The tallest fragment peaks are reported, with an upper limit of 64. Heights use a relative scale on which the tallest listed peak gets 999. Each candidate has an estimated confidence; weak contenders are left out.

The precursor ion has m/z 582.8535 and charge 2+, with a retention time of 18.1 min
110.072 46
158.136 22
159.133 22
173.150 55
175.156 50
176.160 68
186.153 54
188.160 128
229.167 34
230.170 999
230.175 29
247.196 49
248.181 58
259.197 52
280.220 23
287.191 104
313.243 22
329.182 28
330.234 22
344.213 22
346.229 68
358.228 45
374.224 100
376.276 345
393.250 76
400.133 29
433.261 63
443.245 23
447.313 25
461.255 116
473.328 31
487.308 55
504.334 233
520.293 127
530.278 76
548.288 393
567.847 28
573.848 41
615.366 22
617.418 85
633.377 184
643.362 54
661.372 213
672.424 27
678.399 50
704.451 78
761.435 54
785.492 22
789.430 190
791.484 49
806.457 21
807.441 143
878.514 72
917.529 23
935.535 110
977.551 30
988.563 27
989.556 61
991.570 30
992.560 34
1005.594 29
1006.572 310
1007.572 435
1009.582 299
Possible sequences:
1) [TMT6plex]-GSSSIQK[TMT6plex], probability 99%
Formula: C44[13C]8H91N11[15N]2O16
Intensity explained: 60%
Backbone bonds with an ion: 6 of 6
Protein: Beta/gamma crystallin domain-containing protein 2 (CRYBG2, Q8N1P7)
Protein positions: 639-645
Taxon: Homo sapiens
Order not fixed by the main ion series: none
What each peak is:
110.072 46 ?
158.136 22 ?
159.133 22 ?
173.150 55 ?
175.156 50 ?
176.160 68 ?
186.153 54 ?
188.160 128 ?
229.167 34 ?
230.170 999 cleaved tag
230.175 29 ?
247.196 49 ?
248.181 58 ?
259.197 52 a1
280.220 23 ?
287.191 104 b1
313.243 22 ?
329.182 28 internal-SIQ
330.234 22 ?
344.213 22 y4-NH3++
346.229 68 a2
358.228 45 ?
374.224 100 b2
376.276 345 y1
393.250 76 ?
400.133 29 ?
433.261 63 a3
443.245 23 b3-H2O
447.313 25 ?
461.255 116 b3
473.328 31 ?
487.308 55 y2-NH3
504.334 233 y2
520.293 127 a4
530.278 76 b4-H2O
548.288 393 b4
567.847 28 ?
573.848 41 precursor-H2O++
615.366 22 ?
617.418 85 y3
633.377 184 a5
643.362 54 b5-H2O
661.372 213 b5
672.424 27 ?
678.399 50 ?
704.451 78 y4
761.435 54 a6
785.492 22 ?
789.430 190 b6
791.484 49 y5
806.457 21 ?
807.441 143 ?
878.514 72 y6
917.529 23 ?
935.535 110 ?
977.551 30 ?
988.563 27 ?
989.556 61 ?
991.570 30 ?
992.560 34 ?
1005.594 29 ?
1006.572 310 ?
1007.572 435 ?
1009.582 299 ?

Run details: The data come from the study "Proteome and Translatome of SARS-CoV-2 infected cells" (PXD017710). The material is from Homo sapiens. Human cells were infected with SARS-CoV-2 and their proteome and translatome were profiled at 2, 6, 10 and 24 hours after infection. Samples were multiplexed with TMT labelling, with a bridge channel of control sample, and the pooled multiplex was fractionated by high-pH reversed-phase chromatography. Sample details: run type: fraction series; material: cells; fraction: 5. The enzyme used for digestion was trypsin. Instrument and fragmentation method: Q Exactive HF, HCD.